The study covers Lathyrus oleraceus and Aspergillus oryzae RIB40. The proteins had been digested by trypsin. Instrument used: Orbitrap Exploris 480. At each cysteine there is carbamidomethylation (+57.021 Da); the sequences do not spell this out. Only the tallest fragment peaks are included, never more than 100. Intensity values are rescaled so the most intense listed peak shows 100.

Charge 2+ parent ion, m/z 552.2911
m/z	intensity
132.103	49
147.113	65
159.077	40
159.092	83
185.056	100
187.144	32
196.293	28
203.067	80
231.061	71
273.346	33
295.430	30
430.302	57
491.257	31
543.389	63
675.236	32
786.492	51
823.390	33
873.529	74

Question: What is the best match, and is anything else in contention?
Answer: DDSGWIGLIK
Reliability: confident, 99%
Next best: none

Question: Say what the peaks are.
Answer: y1 = 147.113 | W immonium = 159.092 | a2 = 203.067 | b2 = 231.061 | y4 = 430.302 | y5 = 543.389 | y7 = 786.492 | y8 = 873.529

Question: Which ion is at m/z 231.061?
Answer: For m/z 231.061, the assignment is b2: the first 2 residues (DD), charge 1+.

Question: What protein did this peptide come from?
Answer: DNA, SC023 (AO090023000113, Q2UIC4, Aspergillus oryzae), residues 22 to 31.